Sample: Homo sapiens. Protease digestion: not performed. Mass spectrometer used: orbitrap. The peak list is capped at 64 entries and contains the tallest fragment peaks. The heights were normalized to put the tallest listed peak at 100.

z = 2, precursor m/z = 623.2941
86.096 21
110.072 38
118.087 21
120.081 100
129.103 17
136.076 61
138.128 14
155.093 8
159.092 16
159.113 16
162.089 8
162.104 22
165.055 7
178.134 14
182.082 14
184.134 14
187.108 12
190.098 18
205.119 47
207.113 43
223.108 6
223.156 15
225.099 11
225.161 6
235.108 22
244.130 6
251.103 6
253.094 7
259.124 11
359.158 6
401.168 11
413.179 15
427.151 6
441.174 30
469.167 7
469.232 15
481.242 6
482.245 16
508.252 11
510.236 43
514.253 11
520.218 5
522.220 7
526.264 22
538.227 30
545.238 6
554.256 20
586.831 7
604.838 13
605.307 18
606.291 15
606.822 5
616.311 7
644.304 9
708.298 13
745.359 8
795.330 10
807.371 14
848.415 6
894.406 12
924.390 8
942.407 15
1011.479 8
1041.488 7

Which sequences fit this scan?
FSYDDKWVSV 0.99

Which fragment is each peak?
120.081: F immonium, 136.076: Y immonium, 205.119: y2, 207.113: a2, 235.108: b2, 118.087: y1, 159.092: W immonium, 942.407: b7, 187.108: y2-H2O, 924.390: b7-H2O, 1011.479: y8, 522.220: internal YDDK, 359.158: internal DDK, 848.415: y7, 545.238: internal DDKW

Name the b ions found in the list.
b2 and b7.

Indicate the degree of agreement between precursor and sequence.
Error in ppm: +1.8 (calculated m/z 623.2930).